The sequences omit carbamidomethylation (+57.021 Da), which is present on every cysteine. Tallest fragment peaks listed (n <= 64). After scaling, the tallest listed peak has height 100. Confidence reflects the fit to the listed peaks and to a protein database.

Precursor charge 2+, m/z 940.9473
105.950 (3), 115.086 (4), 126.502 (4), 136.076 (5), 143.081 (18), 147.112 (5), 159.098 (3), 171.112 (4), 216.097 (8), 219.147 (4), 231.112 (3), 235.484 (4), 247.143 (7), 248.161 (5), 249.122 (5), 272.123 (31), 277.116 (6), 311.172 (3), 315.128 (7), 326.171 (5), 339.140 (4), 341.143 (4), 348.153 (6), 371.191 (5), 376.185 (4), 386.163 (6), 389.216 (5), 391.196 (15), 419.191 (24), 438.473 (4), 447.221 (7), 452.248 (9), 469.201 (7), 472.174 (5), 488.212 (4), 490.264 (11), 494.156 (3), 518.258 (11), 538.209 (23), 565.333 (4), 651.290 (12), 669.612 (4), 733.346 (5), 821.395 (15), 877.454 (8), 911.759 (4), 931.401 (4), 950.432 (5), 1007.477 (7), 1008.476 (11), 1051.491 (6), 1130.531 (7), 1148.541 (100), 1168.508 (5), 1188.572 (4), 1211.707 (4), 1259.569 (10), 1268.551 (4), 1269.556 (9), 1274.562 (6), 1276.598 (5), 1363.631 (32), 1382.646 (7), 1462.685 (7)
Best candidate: AAEFVSQPTEGLICCAK
P(correct): 99%
Modified residues: only the fixed ones; Elemental formula: C80H129N21O27S2; Precursor mass error: -0.4 ppm; Share of listed intensity explained: 69%; Bonds covered: 12 of 16; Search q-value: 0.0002; Neutral mass: 1879.880 Da; Stretches of unproven order: G11-L12, C14-A16
Peak identities:
y1	147.112
y4	538.209
y5	651.290
y7	821.395
y8	950.432
y9	1051.491
y10	1148.541
y11	1276.598
y12	1363.631
y13	1462.685
b2	143.081
b3	272.123
b4	419.191
b5	518.258
b7	733.346
y10-18	1130.531
y11-17	1259.569
a2	115.086
a4	391.196
a5	490.264
GL internal	171.112
SQ internal	216.097
FV-28 internal	219.147
FV internal	247.143
EF-28 internal	249.122
EF internal	277.116
AEF internal	348.153
EFV internal	376.185
AEFV internal	447.221

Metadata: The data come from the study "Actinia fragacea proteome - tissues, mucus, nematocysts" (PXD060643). Sampled organism(s): Actinia fragacea. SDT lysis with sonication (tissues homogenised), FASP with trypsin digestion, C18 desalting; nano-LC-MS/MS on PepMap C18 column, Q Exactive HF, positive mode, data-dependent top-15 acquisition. Experimental condition: material: nematocysts; extract: SDT buffer protein extract, trypsin digest. Cleaved with trypsin. Acquired on Q Exactive HF.